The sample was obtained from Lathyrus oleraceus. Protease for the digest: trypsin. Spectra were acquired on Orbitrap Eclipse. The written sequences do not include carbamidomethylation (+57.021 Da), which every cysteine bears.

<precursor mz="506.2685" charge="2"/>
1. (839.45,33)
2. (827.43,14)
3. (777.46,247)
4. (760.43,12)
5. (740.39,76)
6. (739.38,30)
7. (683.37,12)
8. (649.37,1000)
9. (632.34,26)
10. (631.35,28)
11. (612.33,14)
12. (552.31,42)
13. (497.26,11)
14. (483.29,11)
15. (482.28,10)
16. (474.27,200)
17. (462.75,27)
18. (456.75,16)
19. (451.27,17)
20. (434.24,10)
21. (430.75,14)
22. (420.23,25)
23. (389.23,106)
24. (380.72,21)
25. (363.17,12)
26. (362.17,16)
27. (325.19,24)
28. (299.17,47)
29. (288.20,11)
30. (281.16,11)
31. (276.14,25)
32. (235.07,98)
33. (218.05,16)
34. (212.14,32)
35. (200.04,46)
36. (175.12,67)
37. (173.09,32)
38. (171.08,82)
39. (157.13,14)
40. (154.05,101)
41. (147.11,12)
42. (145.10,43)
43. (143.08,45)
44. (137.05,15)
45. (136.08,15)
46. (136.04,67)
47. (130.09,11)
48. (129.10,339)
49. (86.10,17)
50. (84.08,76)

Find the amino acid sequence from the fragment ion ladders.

Neutral precursor mass: 1010.522 Da, from m/z 506.2685 at charge 2+.

y series, read from the C-terminus, beginning at water plus a proton (19.018):
y1 175.12: +156.10 = R
y2 288.20: +113.08 = L/I
y3 451.27: +163.07 = Y
y4 552.31: +101.04 = T
y5 649.37: +97.06 = P
y6 777.46: +128.09 = K
Delta (MH+ - last y): 234.07 = a gap (could be M(+15.99) + S, in either order)

Stepping through the b ions from the N-terminus, beginning from a proton (1.007):
b2 235.07: +234.06 = a gap (could be M(+15.99) + S, in either order)
b3 363.17: +128.10 = K

The steps fix [234.06]KPTYLR, where a mass stands for residues that they leave open. Read L as L or I.

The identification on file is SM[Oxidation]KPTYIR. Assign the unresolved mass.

234.06 = SM[Oxidation] (calculated 234.067)
Total: 1010.522 Da calculated, 1010.522 Da from the precursor.

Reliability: 99%
Interpreted peaks:
84.08: Imm-K-NH3
86.10: Imm-L/I
136.08: Imm-Y
171.08: b2-CH4SO
175.12: y1
235.07: b2
276.14: int. M[Oxidation]K
288.20: y2
299.17: b3-CH4SO
325.19: y5^2
362.17: int. PTY
363.17: b3
380.72: y6-NH3^2
389.23: y6^2
430.75: y7-CH4SO^2
434.24: y3-NH3
451.27: y3
462.75: y7^2
474.27: precursor-CH4SO^2
497.26: precursor-H2O^2
552.31: y4
631.35: y5-H2O
632.34: y5-NH3
649.37: y5
760.43: y6-NH3
777.46: y6